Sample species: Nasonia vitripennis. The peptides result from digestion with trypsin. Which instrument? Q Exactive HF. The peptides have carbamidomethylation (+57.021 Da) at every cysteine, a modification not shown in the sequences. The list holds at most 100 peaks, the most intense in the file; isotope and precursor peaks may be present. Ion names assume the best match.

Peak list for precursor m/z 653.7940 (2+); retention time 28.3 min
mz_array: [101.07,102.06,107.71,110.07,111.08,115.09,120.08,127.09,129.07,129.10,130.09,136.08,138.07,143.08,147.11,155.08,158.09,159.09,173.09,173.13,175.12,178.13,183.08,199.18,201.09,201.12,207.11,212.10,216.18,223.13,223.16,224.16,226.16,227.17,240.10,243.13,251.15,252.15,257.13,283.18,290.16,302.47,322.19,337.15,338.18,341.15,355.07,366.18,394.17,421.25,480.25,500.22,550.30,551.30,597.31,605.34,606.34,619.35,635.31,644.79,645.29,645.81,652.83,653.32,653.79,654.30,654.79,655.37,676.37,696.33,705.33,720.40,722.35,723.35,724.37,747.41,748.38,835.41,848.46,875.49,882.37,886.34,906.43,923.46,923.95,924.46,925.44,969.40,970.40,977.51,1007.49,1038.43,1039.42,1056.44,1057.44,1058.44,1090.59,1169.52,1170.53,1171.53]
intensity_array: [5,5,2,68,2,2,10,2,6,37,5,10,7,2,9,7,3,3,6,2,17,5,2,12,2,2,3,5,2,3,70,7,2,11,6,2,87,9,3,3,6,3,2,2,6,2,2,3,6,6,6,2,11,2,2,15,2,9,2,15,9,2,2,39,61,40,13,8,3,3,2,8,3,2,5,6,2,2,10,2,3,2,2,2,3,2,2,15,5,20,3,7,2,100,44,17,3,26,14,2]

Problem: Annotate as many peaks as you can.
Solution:
immonium E 102.06
immonium H 110.07
immonium H M+1 111.08
immonium F 120.08
y1-17 158.09
int LS-28 173.13
y1 175.12
int LS 201.12
a2 223.16
a2 M+1 224.16
b2 251.15
b2 M+1 252.15
y2 322.19
b3 338.18
y3 421.25
y4 550.30
precursor-18^2+ 644.79
precursor-18^2+ M+1 645.29
precursor^2+ 653.79
y6 722.35
y6 M+1 723.35
y7 882.37
b8 886.34
y8 969.40
y8 M+1 970.40
y9-18 1038.43
y9-17 1039.42
y9 1056.44
y9 M+1 1057.44
y9 M+2 1058.44
y10 1169.52
y10 M+1 1170.53
y10 M+2 1171.53

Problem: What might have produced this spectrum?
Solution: HLSSCGDEVFR
Estimated probability: 99%

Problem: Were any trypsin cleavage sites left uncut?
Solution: No.

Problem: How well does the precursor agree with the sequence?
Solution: The calculated value is m/z 653.7959, and the resulting error is -2.9 ppm.